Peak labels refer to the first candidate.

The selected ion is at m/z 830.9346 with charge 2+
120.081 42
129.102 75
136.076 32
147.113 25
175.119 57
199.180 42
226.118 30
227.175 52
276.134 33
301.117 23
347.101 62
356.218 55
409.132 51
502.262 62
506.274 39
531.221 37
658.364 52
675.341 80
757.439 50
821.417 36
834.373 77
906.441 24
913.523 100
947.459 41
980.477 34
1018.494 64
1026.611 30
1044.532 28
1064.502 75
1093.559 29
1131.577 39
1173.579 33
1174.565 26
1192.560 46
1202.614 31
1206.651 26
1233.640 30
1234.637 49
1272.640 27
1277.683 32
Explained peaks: 120.081 = immonium F; 175.119 = y(1); 199.180 = a(2); 227.175 = b(2); 356.218 = b(3); 506.274 = y(4); 906.441 = y(8); 1064.502 = y(10); 1192.560 = y(11); 1234.637 = b(12)-H2O
Putative peptide: LLELQGTAEQ(+0.98)APFSR
Conf.: highly likely
Molecular formula: C73H117N19O25
Monoisotopic mass: 1659.8468 Da
Precursor mass error: +4.7 ppm
Share of listed intensity explained: 27%
Cleavages seen: 7 of 14

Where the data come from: Sample details: organism: Synechococcus; treatment: cyanophage infection. Digest: trypsin. These are HCD spectra acquired on Q Exactive.